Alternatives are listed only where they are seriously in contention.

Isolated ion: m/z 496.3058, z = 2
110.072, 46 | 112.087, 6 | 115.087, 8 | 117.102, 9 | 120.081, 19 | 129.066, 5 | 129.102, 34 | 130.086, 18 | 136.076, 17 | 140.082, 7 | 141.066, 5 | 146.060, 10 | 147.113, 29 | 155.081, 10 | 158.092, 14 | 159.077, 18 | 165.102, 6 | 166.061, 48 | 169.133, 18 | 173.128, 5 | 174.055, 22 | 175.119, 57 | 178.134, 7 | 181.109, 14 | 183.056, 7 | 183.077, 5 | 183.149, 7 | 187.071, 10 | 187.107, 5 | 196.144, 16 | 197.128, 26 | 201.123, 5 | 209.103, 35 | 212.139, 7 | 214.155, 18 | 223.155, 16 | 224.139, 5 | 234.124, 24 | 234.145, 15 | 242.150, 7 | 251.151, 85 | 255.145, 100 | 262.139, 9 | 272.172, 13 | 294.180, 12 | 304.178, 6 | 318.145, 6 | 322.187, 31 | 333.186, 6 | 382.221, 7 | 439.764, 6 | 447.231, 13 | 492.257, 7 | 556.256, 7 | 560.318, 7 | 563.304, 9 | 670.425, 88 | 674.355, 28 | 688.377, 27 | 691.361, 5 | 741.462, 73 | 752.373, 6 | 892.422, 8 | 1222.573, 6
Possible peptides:
1. IHAPVSVLR [confident]
Monoisotopic mass: 990.5974 Da; Mass error: -0.4 ppm; Share of listed intensity explained: 35%; Bonds covered: 4 of 8; Residues whose order the peaks leave open: P4-L8
Fragment assignments: y6 (670.425), b2 (251.151), y7 (741.462), y1 (175.119), immonium H (110.072), b3 (322.187), a2 (223.155), y1-NH3 (158.092), b3-H2O (304.178), y8(2+) (439.764), immonium R-NH3 (112.087)

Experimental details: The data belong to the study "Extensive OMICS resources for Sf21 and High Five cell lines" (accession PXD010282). The study covers Spodoptera frugiperda and Trichoplusia ni. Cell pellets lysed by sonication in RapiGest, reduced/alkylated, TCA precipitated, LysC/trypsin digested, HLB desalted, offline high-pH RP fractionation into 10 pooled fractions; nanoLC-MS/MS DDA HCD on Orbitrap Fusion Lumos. Recorded for this sample: strain: Sf21; material: cells; extract: tryptic peptides, high pH reversed-phase prefractionated; method: MaxQuant Andromeda peak list, HCD FTMS. Proteolysis: trypsin. Where isotope peaks gave a fragment's charge, it was converted to its singly charged m/z.